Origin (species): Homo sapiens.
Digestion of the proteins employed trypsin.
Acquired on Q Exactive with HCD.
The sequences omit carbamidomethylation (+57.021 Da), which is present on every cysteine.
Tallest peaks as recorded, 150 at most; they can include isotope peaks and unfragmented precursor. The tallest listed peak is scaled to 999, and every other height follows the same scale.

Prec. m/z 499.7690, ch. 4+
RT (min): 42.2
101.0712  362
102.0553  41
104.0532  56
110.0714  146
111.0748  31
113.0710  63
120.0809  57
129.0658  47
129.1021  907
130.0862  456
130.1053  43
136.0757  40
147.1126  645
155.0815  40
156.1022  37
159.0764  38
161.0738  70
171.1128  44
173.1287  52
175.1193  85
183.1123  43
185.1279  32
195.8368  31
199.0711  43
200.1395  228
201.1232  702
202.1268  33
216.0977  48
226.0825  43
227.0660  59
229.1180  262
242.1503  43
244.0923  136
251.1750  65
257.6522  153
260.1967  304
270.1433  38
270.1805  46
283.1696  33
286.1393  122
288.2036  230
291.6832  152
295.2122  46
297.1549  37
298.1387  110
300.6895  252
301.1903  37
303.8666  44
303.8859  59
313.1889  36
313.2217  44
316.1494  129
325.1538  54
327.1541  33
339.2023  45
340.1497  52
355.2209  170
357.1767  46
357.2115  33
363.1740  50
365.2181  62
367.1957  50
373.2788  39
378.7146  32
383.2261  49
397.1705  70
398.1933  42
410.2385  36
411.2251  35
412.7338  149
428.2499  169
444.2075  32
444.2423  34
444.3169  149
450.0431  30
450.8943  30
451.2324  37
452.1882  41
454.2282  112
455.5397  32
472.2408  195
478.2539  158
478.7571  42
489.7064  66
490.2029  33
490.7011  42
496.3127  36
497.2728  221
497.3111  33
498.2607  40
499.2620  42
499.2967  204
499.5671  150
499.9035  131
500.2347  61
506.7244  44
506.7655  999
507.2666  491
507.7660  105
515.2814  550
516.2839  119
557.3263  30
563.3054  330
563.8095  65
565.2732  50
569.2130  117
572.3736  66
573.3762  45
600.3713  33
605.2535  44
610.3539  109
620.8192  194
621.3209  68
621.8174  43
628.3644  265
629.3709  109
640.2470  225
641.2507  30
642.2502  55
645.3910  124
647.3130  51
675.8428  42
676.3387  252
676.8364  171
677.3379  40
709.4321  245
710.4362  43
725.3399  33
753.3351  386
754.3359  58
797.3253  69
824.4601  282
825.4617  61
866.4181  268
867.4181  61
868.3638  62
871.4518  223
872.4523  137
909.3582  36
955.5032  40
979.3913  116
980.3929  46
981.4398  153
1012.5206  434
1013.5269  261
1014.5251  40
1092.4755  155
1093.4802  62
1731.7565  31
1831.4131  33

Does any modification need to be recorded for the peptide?
Nope.

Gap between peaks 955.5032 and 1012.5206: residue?
The peaks are 57.0174 apart, matching glycine (G) with residue mass 57.0215.

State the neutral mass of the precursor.
(m/z − 1.00728) × 4 = 1995.047 Da.

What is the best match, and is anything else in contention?
AKLDSLQDIGMDHQALLK, probability 99%

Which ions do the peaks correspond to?
- y1, 147.1126
- y2, 260.1967
- y3, 373.2788
- y4, 444.3169
- y5, 572.3736
- y6, 709.4321
- y6(2+), 355.2209
- y7, 824.4601
- y7(2+), 412.7338
- y8, 955.5032
- y8(2+), 478.2539
- y9, 1012.5206
- y9(2+), 506.7655
- y10(2+), 563.3054
- y11(2+), 620.8192
- b2, 200.1395
- b3, 313.2217
- b4, 428.2499
- b5, 515.2814
- b6, 628.3644
- b7(2+), 378.7146
- b8, 871.4518
- y1-H2O, 129.1021
- y1-NH3, 130.0862
- y12-H2O(2+), 675.8428
- y12-NH3(2+), 676.3387
- b2-NH3, 183.1123
- b3-H2O, 295.2122
- b4-H2O, 410.2385
- b4-NH3, 411.2251
- b5-H2O, 497.2728
- b6-H2O, 610.3539
- a6, 600.3713
- int. IG, 171.1128
- int. SL-CO, 173.1287
- int. AL, 185.1279
- int. SL, 201.1232
- int. QD-CO, 216.0977
- int. LD, 229.1180
- int. LQ, 242.1503
- int. QD, 244.0923
- int. DIG, 286.1393
- int. LDS-H2O, 298.1387
- int. QAL, 313.1889
- int. LDS, 316.1494
- int. LQD, 357.1767
- int. KLD, 357.2115
- int. DSLQ, 444.2075
- int. KLDS, 444.2423
- int. DHQA, 452.1882
- imm(Q), 101.0712
- imm(M), 104.0532
- imm(H), 110.0714
- imm(H) M+1, 111.0748
- y1-H2O M+1, 130.1053
- int. SL M+1, 202.1268
- y8(2+) M+1, 478.7571
- y9(2+) M+1, 507.2666
- y9(2+) M+2, 507.7660
- b5 M+1, 516.2839
- y10(2+) M+1, 563.8095
- y5 M+1, 573.3762
- y11(2+) M+1, 621.3209
- y11(2+) M+2, 621.8174
- b6 M+1, 629.3709
- y12-NH3(2+) M+1, 676.8364
- y12-NH3(2+) M+2, 677.3379
- y6 M+1, 710.4362
- y7 M+1, 825.4617
- b8 M+1, 872.4523
- y9 M+1, 1013.5269
- y9 M+2, 1014.5251

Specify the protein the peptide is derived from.
Nucleobindin-2 (NUCB2, P80303), residues 120 to 137.

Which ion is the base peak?
m/z 506.7655 corresponds to y9(2+), i.e. the last 9 residues (GMDHQALLK), charge 2+.

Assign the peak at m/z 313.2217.
The ion at m/z 313.2217 is b3, corresponding to the first 3 residues (AKL), charge 1+.